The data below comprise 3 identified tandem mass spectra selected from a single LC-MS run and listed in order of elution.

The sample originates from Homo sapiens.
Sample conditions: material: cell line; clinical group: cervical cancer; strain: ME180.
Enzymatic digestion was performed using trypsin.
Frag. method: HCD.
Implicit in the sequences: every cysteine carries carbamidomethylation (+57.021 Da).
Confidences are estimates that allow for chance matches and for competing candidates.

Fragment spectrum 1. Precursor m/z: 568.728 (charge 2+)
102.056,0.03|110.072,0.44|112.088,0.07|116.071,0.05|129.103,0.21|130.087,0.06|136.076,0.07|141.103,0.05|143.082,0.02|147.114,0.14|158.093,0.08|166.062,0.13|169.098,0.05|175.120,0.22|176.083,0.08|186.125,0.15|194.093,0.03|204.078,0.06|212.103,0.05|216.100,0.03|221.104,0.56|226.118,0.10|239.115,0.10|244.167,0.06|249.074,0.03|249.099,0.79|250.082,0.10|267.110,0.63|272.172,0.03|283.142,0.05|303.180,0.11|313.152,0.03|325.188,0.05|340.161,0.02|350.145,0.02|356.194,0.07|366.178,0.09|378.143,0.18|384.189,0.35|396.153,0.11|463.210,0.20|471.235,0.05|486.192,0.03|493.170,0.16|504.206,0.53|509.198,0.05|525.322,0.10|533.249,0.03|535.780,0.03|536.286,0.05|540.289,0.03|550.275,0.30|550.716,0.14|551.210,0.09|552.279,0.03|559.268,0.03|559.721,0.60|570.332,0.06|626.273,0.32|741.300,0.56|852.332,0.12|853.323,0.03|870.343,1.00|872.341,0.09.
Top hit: EHEDYCGAR
Assignment confidence: 0.99
PTMs: only the fixed ones | Protein's organism: Homo sapiens | Order not shown by the fragments: G7-A8
Ions assigned: 102.056 = a1, 110.072 = Imm-H, 112.088 = Imm-R-NH3, 136.076 = Imm-Y, 158.093 = y1-NH3, 175.120 = y1, 239.115 = a2, 249.099 = b2-H2O, 267.110 = b2, 303.180 = y3, 378.143 = b3-H2O, 396.153 = b3, 463.210 = y4, 493.170 = b4-H2O, 504.206 = y8²⁺, 559.721 = p-H2O²⁺, 626.273 = y5, 741.300 = y6, 852.332 = y7-H2O, 853.323 = y7-NH3, 870.343 = y7

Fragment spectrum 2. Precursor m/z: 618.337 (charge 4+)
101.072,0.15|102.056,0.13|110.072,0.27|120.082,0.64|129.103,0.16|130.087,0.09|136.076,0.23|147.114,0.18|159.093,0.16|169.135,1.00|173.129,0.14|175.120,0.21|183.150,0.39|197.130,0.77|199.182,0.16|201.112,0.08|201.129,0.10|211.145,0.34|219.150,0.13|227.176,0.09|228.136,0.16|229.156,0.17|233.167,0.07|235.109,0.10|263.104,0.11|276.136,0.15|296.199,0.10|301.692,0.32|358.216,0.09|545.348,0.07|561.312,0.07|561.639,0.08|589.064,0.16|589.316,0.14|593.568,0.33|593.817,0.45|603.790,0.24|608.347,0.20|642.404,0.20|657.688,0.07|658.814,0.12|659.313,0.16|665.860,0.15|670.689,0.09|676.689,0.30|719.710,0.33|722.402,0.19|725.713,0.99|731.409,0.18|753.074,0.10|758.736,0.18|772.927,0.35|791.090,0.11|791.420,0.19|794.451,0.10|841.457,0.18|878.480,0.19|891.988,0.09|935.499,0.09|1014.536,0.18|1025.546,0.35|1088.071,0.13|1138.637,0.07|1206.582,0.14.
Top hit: VPVFGTSTHTLDISQLGDLGTRR
Assignment confidence: 0.99
PTMs: none | Protein's organism: Homo sapiens | Order not shown by the fragments: I13-D18, L19-R22
Ions assigned: 101.072 = Imm-Q, 110.072 = Imm-H, 120.082 = Imm-F, 169.135 = a2, 175.120 = y1, 197.130 = b2, 296.199 = b3, 301.692 = y5²⁺, 561.312 = y15³⁺, 593.568 = y22⁴⁺, 593.817 = y22⁴⁺ isotope, 608.347 = y11²⁺, 657.688 = y18³⁺, 665.860 = y12²⁺, 676.689 = y19³⁺, 722.402 = y13²⁺, 725.713 = y20³⁺, 758.736 = y21³⁺, 772.927 = y14²⁺, 791.090 = y22³⁺, 791.420 = y22³⁺ isotope, 841.457 = y15²⁺, 891.988 = y16²⁺, 935.499 = y17²⁺, 1014.536 = y19²⁺, 1088.071 = y20²⁺

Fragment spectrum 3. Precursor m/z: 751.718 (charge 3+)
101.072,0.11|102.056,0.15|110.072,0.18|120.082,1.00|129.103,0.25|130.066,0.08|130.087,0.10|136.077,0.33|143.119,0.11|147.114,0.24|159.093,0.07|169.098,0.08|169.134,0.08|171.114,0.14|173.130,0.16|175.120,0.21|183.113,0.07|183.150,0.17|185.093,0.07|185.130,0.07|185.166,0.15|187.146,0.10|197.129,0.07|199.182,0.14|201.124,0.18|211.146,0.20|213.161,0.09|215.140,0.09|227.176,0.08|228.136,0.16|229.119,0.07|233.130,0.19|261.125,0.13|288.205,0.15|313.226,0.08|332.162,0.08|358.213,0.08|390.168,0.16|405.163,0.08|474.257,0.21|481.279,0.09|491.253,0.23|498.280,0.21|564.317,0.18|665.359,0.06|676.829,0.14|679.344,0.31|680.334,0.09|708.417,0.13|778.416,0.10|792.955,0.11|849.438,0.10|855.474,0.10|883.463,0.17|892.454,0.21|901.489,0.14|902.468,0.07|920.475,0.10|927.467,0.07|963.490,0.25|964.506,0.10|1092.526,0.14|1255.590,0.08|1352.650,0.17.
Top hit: VAGLGTPSFAPYEANVDFEIR
Assignment confidence: 0.99
PTMs: none | Protein's organism: Homo sapiens | Order not shown by the fragments: V1-A2, L4-A10, F18-E19
Ions assigned: 102.056 = Imm-E, 120.082 = Imm-F, 136.077 = Imm-Y, 143.119 = a2, 169.098 = internal AP, 171.114 = b2, 175.120 = y1, 185.093 = internal PS, 228.136 = b3, 233.130 = internal PY-CO, 261.125 = internal PY, 288.205 = y2, 332.162 = internal PSF, 390.168 = internal PYE, 481.279 = b6-H2O, 564.317 = y4, 665.359 = b8-H2O, 676.829 = y11²⁺, 679.344 = y5, 778.416 = y6, 883.463 = b10-H2O, 892.454 = y7, 901.489 = b10, 963.490 = y8, 1092.526 = y9, 1255.590 = y10, 1352.650 = y11